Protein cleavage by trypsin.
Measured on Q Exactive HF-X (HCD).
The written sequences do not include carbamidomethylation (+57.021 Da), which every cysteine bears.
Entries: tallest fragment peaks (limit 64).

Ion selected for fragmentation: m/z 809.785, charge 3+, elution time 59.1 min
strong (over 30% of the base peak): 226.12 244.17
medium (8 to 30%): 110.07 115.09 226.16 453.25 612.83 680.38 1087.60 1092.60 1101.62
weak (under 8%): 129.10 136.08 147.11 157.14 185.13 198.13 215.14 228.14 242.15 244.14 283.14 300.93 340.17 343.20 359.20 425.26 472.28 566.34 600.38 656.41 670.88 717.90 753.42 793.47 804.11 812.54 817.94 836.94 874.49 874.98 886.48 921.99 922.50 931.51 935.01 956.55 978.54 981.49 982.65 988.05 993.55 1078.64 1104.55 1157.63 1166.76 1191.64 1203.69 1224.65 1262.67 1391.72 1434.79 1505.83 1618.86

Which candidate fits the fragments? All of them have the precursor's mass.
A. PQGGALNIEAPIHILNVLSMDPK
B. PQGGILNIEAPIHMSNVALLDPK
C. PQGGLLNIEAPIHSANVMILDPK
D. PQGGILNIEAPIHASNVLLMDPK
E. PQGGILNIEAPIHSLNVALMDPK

B, PQGGILNIEAPIHMSNVALLDPK.

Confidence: 0.99
What each peak is:
m/z 244.17: y2
m/z 226.12: b2
m/z 1101.62: y21++
m/z 226.16: y2-H2O
m/z 453.25: b5
m/z 1092.60: b21++
m/z 110.07: Imm-H
m/z 612.83: y11++
m/z 680.38: b7
m/z 1087.60: y10
m/z 198.13: a2
m/z 129.10: y1-H2O
m/z 753.42: y14++
m/z 956.55: y9
m/z 717.90: y13++
m/z 340.17: b4
m/z 922.50: b9
m/z 425.26: a5
m/z 147.11: y1
m/z 988.05: y18++
m/z 283.14: b3
m/z 1434.79: y13
m/z 670.88: b13++
m/z 931.51: y17++
m/z 228.14: LN internal
m/z 359.20: y3
m/z 804.11: precursor-NH3+++
m/z 993.55: b10
m/z 1224.65: y11
m/z 566.34: b6
m/z 157.14: AL-CO internal
m/z 886.48: b17++
m/z 817.94: y15++
m/z 1203.69: b12
m/z 185.13: AL internal
m/z 1505.83: y14
m/z 793.47: b8
m/z 656.41: y6
m/z 472.28: y4
m/z 921.99: b18++
m/z 978.54: b19++
m/z 874.49: y16++
m/z 836.94: b16++